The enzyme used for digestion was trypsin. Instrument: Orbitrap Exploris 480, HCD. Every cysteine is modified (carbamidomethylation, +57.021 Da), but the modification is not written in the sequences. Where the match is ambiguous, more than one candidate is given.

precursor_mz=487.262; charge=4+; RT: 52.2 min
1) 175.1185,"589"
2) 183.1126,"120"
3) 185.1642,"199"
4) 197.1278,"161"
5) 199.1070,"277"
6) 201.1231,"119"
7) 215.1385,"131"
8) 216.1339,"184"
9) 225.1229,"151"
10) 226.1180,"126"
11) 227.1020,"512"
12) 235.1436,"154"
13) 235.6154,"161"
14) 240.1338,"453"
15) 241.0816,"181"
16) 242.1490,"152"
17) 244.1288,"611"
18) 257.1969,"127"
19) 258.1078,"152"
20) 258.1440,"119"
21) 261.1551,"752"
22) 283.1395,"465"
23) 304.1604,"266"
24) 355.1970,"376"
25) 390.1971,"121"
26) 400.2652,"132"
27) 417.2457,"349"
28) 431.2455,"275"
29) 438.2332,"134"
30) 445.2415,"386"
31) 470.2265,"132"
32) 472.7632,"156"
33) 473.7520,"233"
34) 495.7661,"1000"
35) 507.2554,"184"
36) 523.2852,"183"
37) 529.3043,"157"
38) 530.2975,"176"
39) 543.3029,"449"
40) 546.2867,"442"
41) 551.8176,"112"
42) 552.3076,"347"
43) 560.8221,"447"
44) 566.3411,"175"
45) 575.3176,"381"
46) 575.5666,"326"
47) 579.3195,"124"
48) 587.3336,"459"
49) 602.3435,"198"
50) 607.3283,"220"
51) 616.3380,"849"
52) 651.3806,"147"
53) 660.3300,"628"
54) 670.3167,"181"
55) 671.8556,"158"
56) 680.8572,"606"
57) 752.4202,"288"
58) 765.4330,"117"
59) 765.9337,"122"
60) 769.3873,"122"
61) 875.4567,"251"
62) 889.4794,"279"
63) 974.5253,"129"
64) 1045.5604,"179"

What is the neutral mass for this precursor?
The m/z less the proton mass (1.00728), all multiplied by 4, is 1945.019 Da.

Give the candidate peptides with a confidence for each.
RPIAQWHTLQEVPEKN, 0.99

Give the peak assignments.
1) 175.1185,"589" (b3-H2O++)
2) 183.1126,"120" (n/a)
3) 185.1642,"199" (n/a)
4) 197.1278,"161" (n/a)
5) 199.1070,"277" (n/a)
6) 201.1231,"119" (n/a)
7) 215.1385,"131" (n/a)
8) 216.1339,"184" (n/a)
9) 225.1229,"151" (n/a)
10) 226.1180,"126" (n/a)
11) 227.1020,"512" (n/a)
12) 235.1436,"154" (n/a)
13) 235.6154,"161" (y4-NH3++)
14) 240.1338,"453" (n/a)
15) 241.0816,"181" (n/a)
16) 242.1490,"152" (n/a)
17) 244.1288,"611" (y4++)
18) 257.1969,"127" (n/a)
19) 258.1078,"152" (n/a)
20) 258.1440,"119" (n/a)
21) 261.1551,"752" (y2)
22) 283.1395,"465" (n/a)
23) 304.1604,"266" (n/a)
24) 355.1970,"376" (internal PEK)
25) 390.1971,"121" (y3)
26) 400.2652,"132" (n/a)
27) 417.2457,"349" (n/a)
28) 431.2455,"275" (n/a)
29) 438.2332,"134" (n/a)
30) 445.2415,"386" (b7++)
31) 470.2265,"132" (y4-NH3)
32) 472.7632,"156" (n/a)
33) 473.7520,"233" (n/a)
34) 495.7661,"1000" (b8++)
35) 507.2554,"184" (n/a)
36) 523.2852,"183" (n/a)
37) 529.3043,"157" (n/a)
38) 530.2975,"176" (n/a)
39) 543.3029,"449" (b9-H2O++)
40) 546.2867,"442" (n/a)
41) 551.8176,"112" (n/a)
42) 552.3076,"347" (b9++)
43) 560.8221,"447" (n/a)
44) 566.3411,"175" (b5)
45) 575.3176,"381" (n/a)
46) 575.5666,"326" (n/a)
47) 579.3195,"124" (n/a)
48) 587.3336,"459" (n/a)
49) 602.3435,"198" (n/a)
50) 607.3283,"220" (b10-H2O++)
51) 616.3380,"849" (b10++)
52) 651.3806,"147" (n/a)
53) 660.3300,"628" (n/a)
54) 670.3167,"181" (n/a)
55) 671.8556,"158" (b11-H2O++)
56) 680.8572,"606" (b11++)
57) 752.4202,"288" (b6)
58) 765.4330,"117" (n/a)
59) 765.9337,"122" (n/a)
60) 769.3873,"122" (n/a)
61) 875.4567,"251" (n/a)
62) 889.4794,"279" (b7)
63) 974.5253,"129" (n/a)
64) 1045.5604,"179" (n/a)

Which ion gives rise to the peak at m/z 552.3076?
Peak m/z 552.3076 -> b9++: the first 9 residues (RPIAQWHTL), charge 2+.

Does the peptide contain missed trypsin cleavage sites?
1 altogether: after K15.

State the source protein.
Synaptotagmin (Q07529, Doryteuthis pealeii), residues 388 to 403.